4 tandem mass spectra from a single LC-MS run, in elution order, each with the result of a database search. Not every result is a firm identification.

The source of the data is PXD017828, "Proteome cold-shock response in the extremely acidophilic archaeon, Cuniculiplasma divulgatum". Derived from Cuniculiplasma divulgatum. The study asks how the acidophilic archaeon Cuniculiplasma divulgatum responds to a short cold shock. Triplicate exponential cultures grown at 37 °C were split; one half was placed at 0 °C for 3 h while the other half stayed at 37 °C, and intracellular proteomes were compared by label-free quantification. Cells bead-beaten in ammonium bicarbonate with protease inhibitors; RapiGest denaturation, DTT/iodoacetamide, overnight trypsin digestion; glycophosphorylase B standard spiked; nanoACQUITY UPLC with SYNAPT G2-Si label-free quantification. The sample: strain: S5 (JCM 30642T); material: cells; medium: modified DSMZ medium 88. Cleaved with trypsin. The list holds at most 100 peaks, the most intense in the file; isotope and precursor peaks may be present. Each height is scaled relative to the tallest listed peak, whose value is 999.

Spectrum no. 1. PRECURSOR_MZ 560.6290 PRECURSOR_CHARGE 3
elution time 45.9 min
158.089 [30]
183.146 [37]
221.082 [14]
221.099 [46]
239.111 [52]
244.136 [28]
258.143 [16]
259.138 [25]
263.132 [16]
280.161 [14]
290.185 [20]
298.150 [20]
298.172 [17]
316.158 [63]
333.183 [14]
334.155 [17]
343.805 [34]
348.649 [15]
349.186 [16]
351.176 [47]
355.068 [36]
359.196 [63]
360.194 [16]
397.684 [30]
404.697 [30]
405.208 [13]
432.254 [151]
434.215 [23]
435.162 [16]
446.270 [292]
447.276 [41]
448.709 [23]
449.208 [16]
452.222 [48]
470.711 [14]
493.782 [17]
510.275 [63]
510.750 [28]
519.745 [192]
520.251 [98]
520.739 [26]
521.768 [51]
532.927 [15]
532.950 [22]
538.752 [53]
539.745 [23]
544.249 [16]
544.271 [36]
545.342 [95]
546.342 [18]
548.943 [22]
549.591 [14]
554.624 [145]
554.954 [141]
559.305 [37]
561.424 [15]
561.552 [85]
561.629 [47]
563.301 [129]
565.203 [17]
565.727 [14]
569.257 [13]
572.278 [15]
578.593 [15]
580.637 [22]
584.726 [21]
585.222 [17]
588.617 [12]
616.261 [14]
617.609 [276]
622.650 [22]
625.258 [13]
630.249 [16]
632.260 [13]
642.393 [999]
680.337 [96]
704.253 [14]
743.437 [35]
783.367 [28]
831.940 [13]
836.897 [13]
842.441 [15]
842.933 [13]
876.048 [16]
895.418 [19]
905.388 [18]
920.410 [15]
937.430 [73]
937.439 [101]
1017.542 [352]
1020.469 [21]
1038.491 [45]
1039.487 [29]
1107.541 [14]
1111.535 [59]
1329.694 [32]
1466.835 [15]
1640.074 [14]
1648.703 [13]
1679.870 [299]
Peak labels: 239.111 [int(HT)], 258.143 [int(SVA)], 334.155 [b(3)-NH3], 351.176 [b(3)], 404.697 [b(7)++], 432.254 [y(4)], 434.215 [b(4)-H2O], 452.222 [b(4)], 510.750 [b(9)-H2O++], 519.745 [b(9)++], 520.251 [b(9)++ isotope], 545.342 [y(5)], 546.342 [y(5) isotope], 554.624 [precursor-H2O+++], 554.954 [precursor-H2O+++ isotope], 642.393 [y(6)], 680.337 [b(6)], 743.437 [y(7)], 920.410 [b(8)-NH3], 937.439 [b(8)], 1020.469 [b(9)-H2O], 1038.491 [b(9)], 1039.487 [b(9) isotope], 1329.694 [y(12)], 1679.870 [precursor]
Sequences that fit:
  NVHTIDQETPISVAR [secure, 99%]
Matched intensity: 50%
From protein: Inosine-5'-monophosphate dehydrogenase (guaB, A0A1N5TDJ3)
Protein positions: 100-114
Precursor neutral mass: 1678.865 Da

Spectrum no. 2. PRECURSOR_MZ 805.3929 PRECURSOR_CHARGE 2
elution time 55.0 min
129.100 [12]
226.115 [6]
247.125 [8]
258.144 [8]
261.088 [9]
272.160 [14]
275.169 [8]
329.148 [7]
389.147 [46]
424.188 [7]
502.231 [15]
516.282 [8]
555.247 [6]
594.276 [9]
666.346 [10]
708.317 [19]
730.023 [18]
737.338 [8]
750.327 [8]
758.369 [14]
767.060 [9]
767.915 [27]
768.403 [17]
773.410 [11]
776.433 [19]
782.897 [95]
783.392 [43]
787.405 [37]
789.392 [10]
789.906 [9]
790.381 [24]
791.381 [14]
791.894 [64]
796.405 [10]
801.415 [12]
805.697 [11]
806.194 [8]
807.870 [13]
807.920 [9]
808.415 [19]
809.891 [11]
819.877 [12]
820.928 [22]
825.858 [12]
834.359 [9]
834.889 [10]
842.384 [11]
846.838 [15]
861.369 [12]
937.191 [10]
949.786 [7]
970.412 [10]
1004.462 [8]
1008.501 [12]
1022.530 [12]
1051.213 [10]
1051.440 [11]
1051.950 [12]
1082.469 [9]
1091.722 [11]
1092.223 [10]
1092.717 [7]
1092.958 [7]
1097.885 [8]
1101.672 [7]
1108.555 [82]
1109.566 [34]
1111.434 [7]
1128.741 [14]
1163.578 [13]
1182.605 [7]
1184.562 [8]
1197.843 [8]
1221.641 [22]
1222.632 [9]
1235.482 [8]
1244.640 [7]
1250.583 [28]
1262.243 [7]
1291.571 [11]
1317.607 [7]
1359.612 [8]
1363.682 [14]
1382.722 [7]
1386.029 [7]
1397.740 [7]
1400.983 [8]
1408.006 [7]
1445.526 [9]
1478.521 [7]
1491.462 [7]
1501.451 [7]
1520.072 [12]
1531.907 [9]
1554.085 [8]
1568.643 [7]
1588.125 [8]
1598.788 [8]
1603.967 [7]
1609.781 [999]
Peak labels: 261.088 [b(2)], 389.147 [b(3)], 502.231 [b(4)], 594.276 [y(6)], 666.346 [y(13)-H2O++], 708.317 [y(7)], 789.392 [b(7)], 1108.555 [y(11)], 1109.566 [y(11) isotope], 1221.641 [y(12)], 1609.781 [precursor]
Sequences that fit:
  MEQISSILNDSSTGK [probable, 90%]
Matched intensity: 53%
Precursor neutral mass: 1608.771 Da

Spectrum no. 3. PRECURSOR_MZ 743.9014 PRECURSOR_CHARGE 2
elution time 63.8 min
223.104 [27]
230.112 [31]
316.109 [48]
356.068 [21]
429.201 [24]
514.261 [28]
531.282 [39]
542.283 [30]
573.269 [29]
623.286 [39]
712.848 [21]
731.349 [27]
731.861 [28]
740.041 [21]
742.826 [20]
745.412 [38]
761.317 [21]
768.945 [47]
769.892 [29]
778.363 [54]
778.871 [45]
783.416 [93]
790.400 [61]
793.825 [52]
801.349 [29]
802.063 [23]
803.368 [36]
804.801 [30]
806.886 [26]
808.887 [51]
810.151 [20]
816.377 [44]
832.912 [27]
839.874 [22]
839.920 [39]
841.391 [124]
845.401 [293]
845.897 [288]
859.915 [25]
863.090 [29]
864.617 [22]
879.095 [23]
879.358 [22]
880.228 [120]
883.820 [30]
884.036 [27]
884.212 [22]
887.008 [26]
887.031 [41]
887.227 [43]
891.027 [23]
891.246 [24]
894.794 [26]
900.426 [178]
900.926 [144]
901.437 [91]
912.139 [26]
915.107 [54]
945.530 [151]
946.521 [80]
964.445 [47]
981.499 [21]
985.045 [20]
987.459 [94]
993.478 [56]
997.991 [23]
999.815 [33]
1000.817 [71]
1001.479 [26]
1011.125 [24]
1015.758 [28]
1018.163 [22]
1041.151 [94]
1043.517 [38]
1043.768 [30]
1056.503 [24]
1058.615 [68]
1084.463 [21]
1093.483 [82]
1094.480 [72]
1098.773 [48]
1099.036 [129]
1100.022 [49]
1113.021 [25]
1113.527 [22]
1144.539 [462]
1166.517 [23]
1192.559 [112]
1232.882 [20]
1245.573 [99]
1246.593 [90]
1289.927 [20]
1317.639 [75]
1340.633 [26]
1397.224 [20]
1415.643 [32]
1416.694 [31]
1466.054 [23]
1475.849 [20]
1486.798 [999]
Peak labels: 316.109 [b(3)], 429.201 [b(4)], 542.283 [b(5)], 900.426 [b(9)], 901.437 [b(9) isotope], 945.530 [y(9)], 1058.615 [y(10)], 1486.798 [precursor]
Sequences that fit:
  EGELIGTEALDIVK [probable, 90%]
Matched intensity: 25%
From protein: DNA topoisomerase 1 (topA, A0A1N5RXP3)
Protein positions: 116-129
Precursor neutral mass: 1485.788 Da

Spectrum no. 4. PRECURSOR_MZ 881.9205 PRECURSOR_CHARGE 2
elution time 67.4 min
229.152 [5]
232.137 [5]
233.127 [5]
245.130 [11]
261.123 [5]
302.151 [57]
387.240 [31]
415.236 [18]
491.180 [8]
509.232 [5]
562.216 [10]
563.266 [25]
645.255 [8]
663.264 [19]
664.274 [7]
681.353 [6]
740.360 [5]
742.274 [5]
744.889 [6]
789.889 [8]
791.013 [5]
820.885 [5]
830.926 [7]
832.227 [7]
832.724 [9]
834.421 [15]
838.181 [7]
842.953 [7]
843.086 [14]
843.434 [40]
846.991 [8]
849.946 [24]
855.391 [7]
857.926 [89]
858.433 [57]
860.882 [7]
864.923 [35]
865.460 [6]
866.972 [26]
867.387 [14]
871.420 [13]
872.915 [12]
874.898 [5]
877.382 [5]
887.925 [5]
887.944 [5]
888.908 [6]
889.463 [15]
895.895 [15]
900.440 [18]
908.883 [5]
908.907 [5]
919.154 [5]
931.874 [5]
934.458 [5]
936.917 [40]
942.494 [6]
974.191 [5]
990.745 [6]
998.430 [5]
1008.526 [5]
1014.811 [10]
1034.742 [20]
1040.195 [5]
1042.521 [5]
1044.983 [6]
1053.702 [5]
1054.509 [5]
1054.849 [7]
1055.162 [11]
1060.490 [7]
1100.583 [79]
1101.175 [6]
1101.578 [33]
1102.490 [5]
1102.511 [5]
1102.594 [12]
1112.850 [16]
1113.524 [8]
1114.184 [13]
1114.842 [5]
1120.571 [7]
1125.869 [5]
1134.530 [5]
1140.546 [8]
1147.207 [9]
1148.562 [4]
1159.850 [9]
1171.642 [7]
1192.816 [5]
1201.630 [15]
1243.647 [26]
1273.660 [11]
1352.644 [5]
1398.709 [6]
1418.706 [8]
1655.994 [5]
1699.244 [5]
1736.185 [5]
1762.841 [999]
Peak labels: 232.137 [y(2)], 233.127 [a(2)], 261.123 [b(2)], 491.180 [b(4)], 562.216 [b(5)], 645.255 [b(6)-H2O], 663.264 [b(6)], 872.915 [precursor-H2O++], 1100.583 [y(10)], 1101.578 [y(10) isotope], 1140.546 [b(11)-H2O], 1201.630 [y(11)], 1762.841 [precursor]
Sequences that fit:
  M[+15.9949]LDDATPAEVVELMGR [uncertain, 60%]
  something else [uncertain, 40%]
Precursor neutral mass: 1761.826 Da